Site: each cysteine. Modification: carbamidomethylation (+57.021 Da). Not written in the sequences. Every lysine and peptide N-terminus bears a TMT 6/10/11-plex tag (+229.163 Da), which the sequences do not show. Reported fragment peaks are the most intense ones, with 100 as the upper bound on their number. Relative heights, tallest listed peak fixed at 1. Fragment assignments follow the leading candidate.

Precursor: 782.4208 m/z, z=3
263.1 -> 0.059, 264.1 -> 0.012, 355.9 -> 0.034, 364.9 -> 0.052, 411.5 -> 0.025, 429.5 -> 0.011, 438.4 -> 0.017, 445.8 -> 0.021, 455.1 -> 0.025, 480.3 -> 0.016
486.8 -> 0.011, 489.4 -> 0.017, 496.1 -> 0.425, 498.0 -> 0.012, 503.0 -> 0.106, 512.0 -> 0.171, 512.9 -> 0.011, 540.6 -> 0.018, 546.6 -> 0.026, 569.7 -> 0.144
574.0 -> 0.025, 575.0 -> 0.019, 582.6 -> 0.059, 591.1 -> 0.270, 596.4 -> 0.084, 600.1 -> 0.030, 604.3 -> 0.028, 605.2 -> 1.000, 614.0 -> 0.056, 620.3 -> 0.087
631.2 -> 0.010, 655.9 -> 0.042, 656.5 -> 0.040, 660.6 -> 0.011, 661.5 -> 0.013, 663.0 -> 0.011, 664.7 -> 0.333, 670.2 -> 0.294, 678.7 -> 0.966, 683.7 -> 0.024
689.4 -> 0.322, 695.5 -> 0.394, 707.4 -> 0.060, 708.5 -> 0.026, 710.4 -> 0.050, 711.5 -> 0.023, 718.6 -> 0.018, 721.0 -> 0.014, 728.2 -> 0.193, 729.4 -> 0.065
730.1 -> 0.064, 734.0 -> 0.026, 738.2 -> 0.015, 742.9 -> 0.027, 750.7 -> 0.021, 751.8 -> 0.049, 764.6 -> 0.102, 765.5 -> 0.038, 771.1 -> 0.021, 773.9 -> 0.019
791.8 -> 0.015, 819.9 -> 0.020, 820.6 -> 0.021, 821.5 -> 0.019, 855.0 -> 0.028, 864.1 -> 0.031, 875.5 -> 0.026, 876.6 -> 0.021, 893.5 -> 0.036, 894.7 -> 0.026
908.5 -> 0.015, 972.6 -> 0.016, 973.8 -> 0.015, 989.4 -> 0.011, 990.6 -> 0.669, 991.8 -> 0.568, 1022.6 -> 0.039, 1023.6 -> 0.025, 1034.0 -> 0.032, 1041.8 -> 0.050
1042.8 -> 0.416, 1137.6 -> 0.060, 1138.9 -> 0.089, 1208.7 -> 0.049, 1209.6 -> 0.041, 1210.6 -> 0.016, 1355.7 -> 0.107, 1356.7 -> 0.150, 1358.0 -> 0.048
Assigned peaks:
* 263.1 = y2
* 620.3 = y3
* 764.6 = y5
* 893.5 = y6
* 990.6 = y7
* 496.1 = y7++
* 1137.6 = y8
* 569.7 = y8++
* 480.3 = b2
* 1022.6 = b7
* 512.0 = b7++
* 1208.7 = b8
* 605.2 = b8++
* 1355.7 = b9
* 678.7 = b9++
* 695.5 = b14+++
* 875.5 = y6-H2O
* 503.0 = b7-H2O++
* 689.4 = b4-H2O or y4-H2O
* 765.5 = y5 M+1
* 1023.6 = b7 M+1
* 1209.6 = b8 M+1
Candidate peptides:
1. LHNLNSNWFPEGSKPF	near certain
Chemical formula: C104[13C]8H163N25[15N]2O28
Monoisotopic mass: 2344.2370 Da
Explained intensity: 55%
Backbone bonds with an ion: 8 of 15
Protein match: Alpha-amylase 1A (AMY1A, P0DUB6)
Residues: 229-244
Protein's organism: Homo sapiens
Precursor neutral mass: 2344.241 Da
Specificity: one end was not made by the enzyme
Residues the ladder does not order: L1-H2, N3-N7, G12-S13, P15-F16

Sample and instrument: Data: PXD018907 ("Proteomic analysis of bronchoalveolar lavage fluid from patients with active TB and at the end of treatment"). Sample species: Homo sapiens. Exploratory study of the host proteome in bronchoalveolar lavage fluid supernatant from tuberculosis patients, comparing active pretreatment TB cases with clinically cured patients at the end of standard 6-month therapy (one of whom later relapsed). All ten patient samples were multiplexed in a single TMT 10-plex set and fractionated into 10 fractions before LC-MS. Sample details: material: bronchoalveolar lavage fluid supernatant; mixed groups: active TB pretreatment and end of treatment in one TMT set; extract: albumin and IgG depleted, C18 StageTip fractionated peptides; fraction: fraction 9. Digest: trypsin. MS instrument: Orbitrap Fusion Lumos | fragmentation: CID. MS2 resolution: low (0.5 m/z tolerance).